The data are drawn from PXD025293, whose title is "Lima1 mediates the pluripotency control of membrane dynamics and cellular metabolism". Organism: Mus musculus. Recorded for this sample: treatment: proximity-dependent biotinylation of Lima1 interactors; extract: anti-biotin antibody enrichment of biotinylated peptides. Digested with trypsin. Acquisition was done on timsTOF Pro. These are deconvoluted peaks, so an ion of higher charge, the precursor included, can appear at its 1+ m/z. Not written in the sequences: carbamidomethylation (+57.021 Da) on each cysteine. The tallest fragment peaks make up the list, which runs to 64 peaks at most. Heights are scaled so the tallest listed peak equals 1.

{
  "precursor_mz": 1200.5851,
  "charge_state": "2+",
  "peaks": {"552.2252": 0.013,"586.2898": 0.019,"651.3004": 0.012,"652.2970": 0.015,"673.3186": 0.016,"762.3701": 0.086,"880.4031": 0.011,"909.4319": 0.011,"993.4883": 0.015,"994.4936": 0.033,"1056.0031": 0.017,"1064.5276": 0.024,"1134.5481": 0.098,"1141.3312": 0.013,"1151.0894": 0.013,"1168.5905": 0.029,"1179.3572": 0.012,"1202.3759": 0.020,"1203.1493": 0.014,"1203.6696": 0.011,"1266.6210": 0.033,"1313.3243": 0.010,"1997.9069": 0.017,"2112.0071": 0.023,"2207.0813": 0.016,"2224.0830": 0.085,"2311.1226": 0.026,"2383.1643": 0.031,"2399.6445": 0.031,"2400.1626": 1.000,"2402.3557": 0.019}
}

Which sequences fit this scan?
GHNGWVTQIATTPQFPDM(+15.99)ILSA (90%) / GHNGWVTQIATTPQFP(+15.99)DMILSA (5%)

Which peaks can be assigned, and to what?
b5 = 552.2252 | internal-PDM(+15.99)IL = 586.2898 | b6 = 651.3004 | internal-PDM(+15.99)ILS = 673.3186 | y7 = 762.3701 | b8 = 880.4031 | y8 = 909.4319 | b9 = 993.4883 | b19²⁺ = 1056.0031 | b10 = 1064.5276 | y10 = 1134.5481 | p-CH4SO²⁺ = 1168.5905 | b12 = 1266.6210 | b18 = 1997.9069 | b20 = 2224.0830 | b21 = 2311.1226 | p = 2400.1626

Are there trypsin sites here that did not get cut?
Zero missed sites.